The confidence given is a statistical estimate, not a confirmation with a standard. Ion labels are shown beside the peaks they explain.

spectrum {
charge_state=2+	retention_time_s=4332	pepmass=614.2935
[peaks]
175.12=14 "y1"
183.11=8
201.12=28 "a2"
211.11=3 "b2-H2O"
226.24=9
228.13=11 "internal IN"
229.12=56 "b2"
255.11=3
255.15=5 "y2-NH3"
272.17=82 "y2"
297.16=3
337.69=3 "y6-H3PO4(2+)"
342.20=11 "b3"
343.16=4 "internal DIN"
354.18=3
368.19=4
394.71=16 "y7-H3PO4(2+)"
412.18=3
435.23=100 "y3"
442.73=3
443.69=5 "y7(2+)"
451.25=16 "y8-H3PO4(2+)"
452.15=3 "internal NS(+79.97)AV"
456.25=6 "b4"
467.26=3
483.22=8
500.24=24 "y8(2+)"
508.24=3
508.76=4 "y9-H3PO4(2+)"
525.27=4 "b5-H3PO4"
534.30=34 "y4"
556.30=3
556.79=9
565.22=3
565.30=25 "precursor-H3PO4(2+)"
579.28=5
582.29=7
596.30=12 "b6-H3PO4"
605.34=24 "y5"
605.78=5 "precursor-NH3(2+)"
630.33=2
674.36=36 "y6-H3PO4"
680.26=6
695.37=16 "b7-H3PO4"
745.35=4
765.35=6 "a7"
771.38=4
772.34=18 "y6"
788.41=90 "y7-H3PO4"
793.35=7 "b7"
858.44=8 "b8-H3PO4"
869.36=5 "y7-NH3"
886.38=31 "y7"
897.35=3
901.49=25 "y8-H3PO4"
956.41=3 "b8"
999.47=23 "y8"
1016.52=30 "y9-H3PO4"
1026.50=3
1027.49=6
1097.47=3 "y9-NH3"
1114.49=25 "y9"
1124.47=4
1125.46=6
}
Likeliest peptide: IDINS(+79.97)AVYPR
Chance of being right: 99%
PTMs: phosphorylation on S5; Monoisotopic mass: 1226.5697 Da; Error: +2.3 ppm; Neutral mass: 1226.572 Da

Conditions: The sample originates from Arabidopsis thaliana. Experimental condition: strain: Col-0; genotype: wild type; material: root; treatment: abscisic acid (ABA); dose: 50 µM; time: 0 min; extract: phosphopeptide enrichment (HAMMOC). For digestion, trypsin was used. Mass spectrometer Q Exactive, fragmentation HCD.